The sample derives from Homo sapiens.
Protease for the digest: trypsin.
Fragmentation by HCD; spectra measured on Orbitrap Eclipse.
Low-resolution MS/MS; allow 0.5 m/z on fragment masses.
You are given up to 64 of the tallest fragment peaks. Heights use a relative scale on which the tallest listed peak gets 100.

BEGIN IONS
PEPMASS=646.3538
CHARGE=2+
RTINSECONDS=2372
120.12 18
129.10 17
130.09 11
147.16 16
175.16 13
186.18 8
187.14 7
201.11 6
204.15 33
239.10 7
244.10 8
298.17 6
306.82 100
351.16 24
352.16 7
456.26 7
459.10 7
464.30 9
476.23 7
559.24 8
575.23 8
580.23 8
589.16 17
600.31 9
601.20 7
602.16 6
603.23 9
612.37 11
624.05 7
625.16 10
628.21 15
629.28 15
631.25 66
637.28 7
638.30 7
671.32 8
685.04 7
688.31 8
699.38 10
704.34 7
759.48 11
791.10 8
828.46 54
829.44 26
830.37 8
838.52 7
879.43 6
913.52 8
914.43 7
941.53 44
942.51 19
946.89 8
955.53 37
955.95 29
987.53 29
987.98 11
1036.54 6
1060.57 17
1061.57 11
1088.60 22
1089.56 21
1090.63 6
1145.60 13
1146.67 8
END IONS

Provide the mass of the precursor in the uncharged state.
From (m/z − 1.00728) × 2 we get 1290.693 Da.

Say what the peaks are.
147.16 is y1 +K, 204.15 is y2 +G, 351.16 is y3 +F, 464.30 is y4 +L, 1036.54 is y10, 600.31 is b6, 699.38 is b7 +V, 828.46 is b8 +E, 941.53 is b9 +L, 1088.60 is b10 +F, 1145.60 is b11 +G, 129.10 is y1-18, 186.18 is y2-18, 239.10 is b2-17, 671.32 is a7, 913.52 is a9, 1060.57 is a10, 637.28 is precursor-18^2+, 120.12 is imm F, 352.16 is y3 M+1, 829.44 is b8 M+1, 942.51 is b9 M+1, 1146.67 is b11 M+1

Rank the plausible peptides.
{"VRAGESVELFGK": "very strong, 99%"}

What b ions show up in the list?
b6, b7, b8, b9, b10 and b11.

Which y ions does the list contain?
y1, y2, y3, y4 and y10.